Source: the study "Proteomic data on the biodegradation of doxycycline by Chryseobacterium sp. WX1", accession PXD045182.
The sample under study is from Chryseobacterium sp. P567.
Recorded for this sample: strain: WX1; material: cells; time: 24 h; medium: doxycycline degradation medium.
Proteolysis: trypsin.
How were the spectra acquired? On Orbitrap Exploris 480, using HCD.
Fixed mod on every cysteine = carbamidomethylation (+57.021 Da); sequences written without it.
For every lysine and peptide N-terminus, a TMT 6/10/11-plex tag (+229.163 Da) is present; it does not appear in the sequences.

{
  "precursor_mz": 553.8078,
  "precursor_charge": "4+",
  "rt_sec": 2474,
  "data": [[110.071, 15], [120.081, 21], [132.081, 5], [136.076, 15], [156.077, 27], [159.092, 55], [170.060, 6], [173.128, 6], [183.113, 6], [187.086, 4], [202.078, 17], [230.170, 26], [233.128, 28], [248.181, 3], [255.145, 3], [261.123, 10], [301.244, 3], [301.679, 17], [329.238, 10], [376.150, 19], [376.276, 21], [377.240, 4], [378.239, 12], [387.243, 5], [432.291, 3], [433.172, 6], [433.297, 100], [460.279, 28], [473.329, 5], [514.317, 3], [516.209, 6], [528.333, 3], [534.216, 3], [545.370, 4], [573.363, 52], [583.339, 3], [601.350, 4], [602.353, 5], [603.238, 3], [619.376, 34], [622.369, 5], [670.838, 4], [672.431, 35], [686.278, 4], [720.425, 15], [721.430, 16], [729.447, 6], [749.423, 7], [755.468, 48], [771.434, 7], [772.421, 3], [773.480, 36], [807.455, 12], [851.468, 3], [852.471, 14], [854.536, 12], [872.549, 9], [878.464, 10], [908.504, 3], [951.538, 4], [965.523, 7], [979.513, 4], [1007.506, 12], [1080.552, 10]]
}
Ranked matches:
#1 VMLVTVPYDGTSTWGK (near certain)
Modified residues: only the fixed ones | Chemical formula: C96[13C]8H164N20[15N]2O28S | Calculated monoisotopic mass: 2211.2015 Da | Cleavages seen: 14 of 15 | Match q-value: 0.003
Peak labels: imm Y 136.08, imm W 159.09, tag ion 230.17, int(PY-CO) 233.13, int(PY) 261.12, a(1) 301.24, y(3)-NH3 2+ 301.68, b(1) 329.24, int(PYD) 376.15, y(1) 376.28, int(PYDG) 433.17, y(2) 433.30, b(2) 460.28, int(PYDGT) 534.22, a(3) 545.37, b(3) 573.36, y(3)-NH3 602.35, y(3) 619.38, y(10) 2+ 670.84, b(4) 672.43, y(4) 720.43, b(5)-H2O 755.47, b(5) 773.48, y(5) 807.46, b(6)-H2O 854.54, b(6) 872.55, y(6) 908.50, y(7) 965.52, y(8) 1080.55